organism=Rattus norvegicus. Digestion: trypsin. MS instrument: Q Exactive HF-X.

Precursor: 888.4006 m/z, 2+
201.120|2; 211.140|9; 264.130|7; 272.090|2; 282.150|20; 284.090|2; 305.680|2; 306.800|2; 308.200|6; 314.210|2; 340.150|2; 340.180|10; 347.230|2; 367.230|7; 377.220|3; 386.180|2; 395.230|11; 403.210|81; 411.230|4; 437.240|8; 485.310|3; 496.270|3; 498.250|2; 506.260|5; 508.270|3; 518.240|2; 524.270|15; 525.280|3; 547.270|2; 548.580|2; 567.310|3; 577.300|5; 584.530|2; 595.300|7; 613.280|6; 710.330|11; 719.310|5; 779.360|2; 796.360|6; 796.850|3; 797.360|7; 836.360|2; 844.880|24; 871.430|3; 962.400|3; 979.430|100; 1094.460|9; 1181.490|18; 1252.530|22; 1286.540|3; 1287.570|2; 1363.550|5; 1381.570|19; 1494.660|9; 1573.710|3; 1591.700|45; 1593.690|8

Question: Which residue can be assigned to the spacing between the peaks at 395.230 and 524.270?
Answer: The residue mass of glutamate (E) is 129.043, which matches the gap of 129.040.

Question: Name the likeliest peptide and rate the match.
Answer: SPPLEASDPYSNDPMR (99%)

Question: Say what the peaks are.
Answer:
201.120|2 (unassigned); 211.140|9 (unassigned); 264.130|7 (b3-H2O); 272.090|2 (unassigned); 282.150|20 (b3); 284.090|2 (unassigned); 305.680|2 (unassigned); 306.800|2 (unassigned); 308.200|6 (unassigned); 314.210|2 (unassigned); 340.150|2 (unassigned); 340.180|10 (unassigned); 347.230|2 (unassigned); 367.230|7 (unassigned); 377.220|3 (b4-H2O); 386.180|2 (y3-NH3); 395.230|11 (b4); 403.210|81 (y3); 411.230|4 (unassigned); 437.240|8 (PPLE internal); 485.310|3 (unassigned); 496.270|3 (unassigned); 498.250|2 (unassigned); 506.260|5 (b5-H2O); 508.270|3 (unassigned); 518.240|2 (y4); 524.270|15 (b5); 525.280|3 (unassigned); 547.270|2 (unassigned); 548.580|2 (unassigned); 567.310|3 (a6); 577.300|5 (b6-H2O); 584.530|2 (unassigned); 595.300|7 (b6); 613.280|6 (PLEASD internal); 710.330|11 (unassigned); 719.310|5 (y6); 779.360|2 (b8-H2O); 796.360|6 (y14++); 796.850|3 (unassigned); 797.360|7 (b8); 836.360|2 (y15-NH3++); 844.880|24 (y15++); 871.430|3 (unassigned); 962.400|3 (y8-NH3); 979.430|100 (y8); 1094.460|9 (y9); 1181.490|18 (y10); 1252.530|22 (y11); 1286.540|3 (unassigned); 1287.570|2 (unassigned); 1363.550|5 (y12-H2O); 1381.570|19 (y12); 1494.660|9 (y13); 1573.710|3 (y14-H2O); 1591.700|45 (y14); 1593.690|8 (unassigned)

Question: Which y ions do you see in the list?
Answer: y3, y4, y6, y8, y9, y10, y11, y12, y13, y14 and y15.

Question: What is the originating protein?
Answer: Sulfite oxidase, mitochondrial (Suox, Q07116), residues 168 to 183.

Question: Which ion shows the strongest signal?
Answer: That peak, m/z 979.430, is y8: the last 8 residues (PYSNDPMR), charge 1+.

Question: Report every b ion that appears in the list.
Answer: b3, b4, b5, b6 and b8.